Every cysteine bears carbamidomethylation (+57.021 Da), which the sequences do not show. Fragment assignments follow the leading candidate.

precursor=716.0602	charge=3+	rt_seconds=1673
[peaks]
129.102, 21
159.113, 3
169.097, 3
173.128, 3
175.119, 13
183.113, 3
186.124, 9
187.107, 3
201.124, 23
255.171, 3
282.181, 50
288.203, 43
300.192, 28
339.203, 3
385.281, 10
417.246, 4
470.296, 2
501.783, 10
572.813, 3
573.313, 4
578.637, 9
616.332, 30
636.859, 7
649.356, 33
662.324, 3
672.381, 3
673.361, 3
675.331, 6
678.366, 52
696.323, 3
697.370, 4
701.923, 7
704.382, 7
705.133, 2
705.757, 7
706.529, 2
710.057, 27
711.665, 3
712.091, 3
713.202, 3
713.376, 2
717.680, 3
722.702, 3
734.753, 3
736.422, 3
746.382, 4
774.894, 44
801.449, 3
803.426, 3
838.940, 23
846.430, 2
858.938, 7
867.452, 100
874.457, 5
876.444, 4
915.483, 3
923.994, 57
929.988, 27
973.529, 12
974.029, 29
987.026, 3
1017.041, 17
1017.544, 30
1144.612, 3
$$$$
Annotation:
- y1, 175.119
- y2, 288.203
- y3, 417.246
- y5, 675.331
- y6, 803.426
- y7, 874.457
- y8(2+), 501.783
- y12(2+), 746.382
- y13(2+), 774.894
- y14(2+), 838.940
- y15(2+), 867.452
- y16(2+), 923.994
- y16(3+), 616.332
- y17(2+), 973.529
- y17(3+), 649.356
- y18(2+), 1017.041
- y18(3+), 678.366
- b2, 201.124
- b3, 300.192
- b5, 470.296
- b11, 1144.612
- b11(2+), 572.813
- b12(2+), 636.859
- b13(2+), 672.381
- b14(2+), 736.422
- b17(2+), 929.988
- y15-NH3(2+), 858.938
- y16-NH3(2+), 915.483
- b2-H2O, 183.113
- b3-H2O, 282.181
- a2, 173.128
- p-H2O(3+), 710.057
- internal-SV-CO, 159.113
- internal-SV-H2O, 169.097
- internal-GK, 186.124
- internal-SV, 187.107
- b11(2+) 13C, 573.313
- y18(2+) 13C, 1017.544
Leading candidate: ISVLGKGSMRDKAKEEELR (confidence 99%)
Modified residues: none; Chemical formula: C90H160N28O30S; Bond coverage: 14 of 18; Organism: Homo sapiens; Neutral mass: 2145.159 Da; Residues whose order the peaks leave open: S8-D11

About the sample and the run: Sample species: Homo sapiens. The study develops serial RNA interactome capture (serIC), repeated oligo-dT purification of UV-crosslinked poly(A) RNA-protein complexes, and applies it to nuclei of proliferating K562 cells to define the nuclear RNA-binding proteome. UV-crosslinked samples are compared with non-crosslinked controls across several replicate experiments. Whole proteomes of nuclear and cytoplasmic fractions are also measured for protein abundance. Recorded for this sample: strain: K562; material: nuclear fraction; extract: total protein; method: nanoLC-MS/MS Q Exactive Plus, data-dependent; fraction: unfractionated. Proteins were cut into peptides with trypsin. For these spectra the fragmentation method was HCD.